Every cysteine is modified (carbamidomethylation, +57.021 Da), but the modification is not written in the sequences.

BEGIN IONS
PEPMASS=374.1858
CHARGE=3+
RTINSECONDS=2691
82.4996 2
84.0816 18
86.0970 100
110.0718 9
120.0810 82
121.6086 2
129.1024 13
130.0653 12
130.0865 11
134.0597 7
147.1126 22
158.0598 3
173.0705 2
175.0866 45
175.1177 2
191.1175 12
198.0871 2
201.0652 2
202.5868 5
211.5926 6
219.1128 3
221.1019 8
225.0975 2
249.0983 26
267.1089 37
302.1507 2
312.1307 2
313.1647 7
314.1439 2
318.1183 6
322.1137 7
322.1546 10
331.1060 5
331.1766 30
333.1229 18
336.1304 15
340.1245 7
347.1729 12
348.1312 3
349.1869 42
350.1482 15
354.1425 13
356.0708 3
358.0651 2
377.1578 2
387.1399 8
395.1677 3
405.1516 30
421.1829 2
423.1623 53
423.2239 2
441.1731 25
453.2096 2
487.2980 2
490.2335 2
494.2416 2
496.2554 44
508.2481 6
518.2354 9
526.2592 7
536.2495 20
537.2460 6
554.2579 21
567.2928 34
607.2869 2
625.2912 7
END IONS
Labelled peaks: 147.1126 (y1), 349.1869 (y2), 496.2554 (y3), 567.2928 (y4), 267.1089 (b2), 134.0597 (b2(2+)), 354.1425 (b3), 441.1731 (b4), 554.2579 (b5), 625.2912 (b6), 129.1024 (y1-H2O), 130.0865 (y1-NH3), 331.1766 (y2-H2O), 249.0983 (b2-H2O), 336.1304 (b3-H2O), 423.1623 (b4-H2O), 536.2495 (b5-H2O), 607.2869 (b6-H2O), 526.2592 (a5), 191.1175 (internal-AF-CO), 219.1128 (internal-AF), 225.0975 (internal-HS), 312.1307 (internal-HSS), 322.1546 (internal-FW[+15.9949]-CO), 350.1482 (internal-FW[+15.9949]), 84.0816 (Imm-K-NH3), 86.0970 (Imm-L/I), 110.0718 (Imm-H), 120.0810 (Imm-F)
Call: EHSSLAFW[+15.9949]K (90%)
PTMs: oxidation on W8
Molecular formula: C52H73N13O15
Error: +0.6 ppm
Backbone bonds with an ion: 7 of 8
Measured neutral mass: 1119.536 Da

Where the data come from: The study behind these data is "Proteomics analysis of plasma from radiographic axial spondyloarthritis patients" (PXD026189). Sample source (organism): Homo sapiens. Conditions of this sample: material: depleted plasma; treatment: adalimumab; clinical group: axial spondyloarthritis, responder. Protein digestion was performed with trypsin. Mass spectrometer used: Q Exactive HF.